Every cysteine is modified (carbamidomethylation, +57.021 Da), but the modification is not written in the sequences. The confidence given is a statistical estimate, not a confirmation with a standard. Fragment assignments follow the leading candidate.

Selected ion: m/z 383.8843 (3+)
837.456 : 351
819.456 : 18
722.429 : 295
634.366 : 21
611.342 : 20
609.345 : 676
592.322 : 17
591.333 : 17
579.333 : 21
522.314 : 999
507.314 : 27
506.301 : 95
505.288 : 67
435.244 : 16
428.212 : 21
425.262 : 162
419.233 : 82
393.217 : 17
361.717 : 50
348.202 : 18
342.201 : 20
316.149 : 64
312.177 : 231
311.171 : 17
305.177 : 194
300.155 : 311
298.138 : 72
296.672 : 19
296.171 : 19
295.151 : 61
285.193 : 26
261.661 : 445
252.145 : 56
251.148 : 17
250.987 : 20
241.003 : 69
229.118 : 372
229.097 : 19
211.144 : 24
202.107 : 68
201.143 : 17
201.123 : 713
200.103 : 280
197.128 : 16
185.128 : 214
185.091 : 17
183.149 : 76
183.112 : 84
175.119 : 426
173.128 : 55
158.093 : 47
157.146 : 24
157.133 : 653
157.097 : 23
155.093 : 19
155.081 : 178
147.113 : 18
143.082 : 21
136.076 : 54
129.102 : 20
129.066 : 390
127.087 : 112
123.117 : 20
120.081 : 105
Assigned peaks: 522.314 y4; 201.123 internal LS; 609.345 y5; 157.133 internal AL-CO; 261.661 y4 2+; 175.119 y1; 129.066 b2; 229.118 internal LD; 837.456 y7; 300.155 internal ALD; 722.429 y6; 200.103 b3; 312.177 y2; 185.128 internal AL; 305.177 y5 2+; 425.262 y3; 183.112 internal LS-H2O; 419.233 y7 2+; 183.149 internal PL-CO; 298.138 internal DLS-H2O; 505.288 y4-NH3; 316.149 internal DLS; 295.151 y2-NH3; 173.128 internal LS-CO; 361.717 y6 2+; 158.093 y1-NH3; 211.144 internal PL; 157.097 internal SP-CO; 428.212 b5; 143.082 internal AA; 342.201 internal LDL; 296.171 y5-H2O 2+; 348.202 internal PLH; 185.091 internal SP; 592.322 y5-NH3; 251.148 internal LH; 591.333 y5-H2O
Best candidate: GAALDLSPLHR [99%]
Modifications: none; Formula: C50H84N16O15; Calculated monoisotopic mass: 1148.6302 Da; Mass error: +0.8 ppm; Intensity explained: 87%; Cleavages seen: 9 of 10; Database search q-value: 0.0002; Organism: Homo sapiens; Order not shown by the fragments: G1-A2

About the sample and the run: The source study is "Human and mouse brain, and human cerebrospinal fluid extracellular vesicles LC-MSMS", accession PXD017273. Species listed for the study: Homo sapiens and Mus musculus. Conditions of this sample: material: cerebrospinal fluid extracellular vesicles; extract: phosphatidylserine affinity capture (MagCapture), in-gel digestion. The protease here was trypsin. Recorded with HCD fragmentation (instrument: Q Exactive HF).